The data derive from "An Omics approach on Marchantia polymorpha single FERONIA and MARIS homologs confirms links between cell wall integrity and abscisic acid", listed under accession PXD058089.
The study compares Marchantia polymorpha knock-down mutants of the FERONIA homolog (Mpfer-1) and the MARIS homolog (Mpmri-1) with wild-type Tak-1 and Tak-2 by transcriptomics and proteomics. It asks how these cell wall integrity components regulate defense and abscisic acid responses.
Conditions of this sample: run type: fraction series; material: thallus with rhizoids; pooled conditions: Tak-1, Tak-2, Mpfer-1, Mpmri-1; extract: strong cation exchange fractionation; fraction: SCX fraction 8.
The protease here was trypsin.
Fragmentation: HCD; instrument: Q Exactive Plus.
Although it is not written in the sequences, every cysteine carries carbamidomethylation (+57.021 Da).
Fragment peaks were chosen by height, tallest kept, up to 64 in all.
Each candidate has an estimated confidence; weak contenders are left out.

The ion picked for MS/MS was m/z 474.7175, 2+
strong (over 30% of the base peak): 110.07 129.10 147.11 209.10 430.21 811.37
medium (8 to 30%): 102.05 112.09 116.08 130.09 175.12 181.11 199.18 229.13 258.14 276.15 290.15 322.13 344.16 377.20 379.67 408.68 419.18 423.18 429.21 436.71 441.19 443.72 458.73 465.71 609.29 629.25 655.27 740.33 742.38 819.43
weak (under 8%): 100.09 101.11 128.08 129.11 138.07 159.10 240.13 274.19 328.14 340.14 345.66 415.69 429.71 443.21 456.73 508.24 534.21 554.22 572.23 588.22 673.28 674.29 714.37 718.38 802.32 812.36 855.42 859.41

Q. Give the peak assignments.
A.
mz,ion
147.11,y1
276.15,y2
377.20,y3
508.24,y4
609.29,y5
740.33,y6
811.37,y7
209.10,b2
340.14,b3
441.19,b4
572.23,b5
673.28,b6
802.32,b7
129.10,y1-H2O
130.09,y1-NH3
258.14,y2-H2O
322.13,b3-H2O
423.18,b4-H2O
554.22,b5-H2O
655.27,b6-H2O
328.14,b6-H2O^2+
181.11,a2
465.71,precursor-H2O^2+
101.11,K immonium
102.05,E immonium
110.07,H immonium

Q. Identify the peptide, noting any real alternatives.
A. HAMTMTEK [99%]

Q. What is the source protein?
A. Aconitase/3-isopropylmalate dehydratase large subunit alpha/beta/alpha domain-containing protein (AXG93_1783s1150, A0A176VF13), residues 70 to 77.